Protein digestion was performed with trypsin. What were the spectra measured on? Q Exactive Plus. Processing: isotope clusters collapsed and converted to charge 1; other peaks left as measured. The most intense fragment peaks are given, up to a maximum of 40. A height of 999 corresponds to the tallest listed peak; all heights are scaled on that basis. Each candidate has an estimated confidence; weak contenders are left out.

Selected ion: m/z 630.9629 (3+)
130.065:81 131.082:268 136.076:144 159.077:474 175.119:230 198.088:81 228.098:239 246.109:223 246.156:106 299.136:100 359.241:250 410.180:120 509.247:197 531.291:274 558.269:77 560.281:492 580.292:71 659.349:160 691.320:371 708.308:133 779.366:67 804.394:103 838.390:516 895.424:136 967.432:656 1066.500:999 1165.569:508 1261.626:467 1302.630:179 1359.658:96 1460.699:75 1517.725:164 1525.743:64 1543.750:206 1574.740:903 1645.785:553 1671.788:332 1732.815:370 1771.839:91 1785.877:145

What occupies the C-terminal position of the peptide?
R (arginine).

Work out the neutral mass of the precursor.
The value is 1889.867 Da, the product of (m/z − 1.00728) and 3.

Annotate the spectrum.
y1 +R = 175.119 | y3 +AI = 359.241 | y5 +GD = 531.291 | y6 +C[+57.0215] = 691.320 | y7 +F = 838.390 | y8 +E = 967.432 | y9 +V = 1066.500 | y10 +V = 1165.569 | y11 +H = 1302.630 | y12 +G = 1359.658 | y13 +T = 1460.699 | y14 +G = 1517.725 | y15 +G = 1574.740 | y16 +A = 1645.785 | y17 +S = 1732.815 | y18^2 +G = 895.424 | b2 +TG = 159.077 | b3 +S = 246.109 | y15-17^2 = 779.366 | b3-18 = 228.098 | b4-18 = 299.136 | b9-18 = 708.308 | a2 = 131.082

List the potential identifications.
TGSAGGTGHVVEFC[+57.0215]GDAIR - secure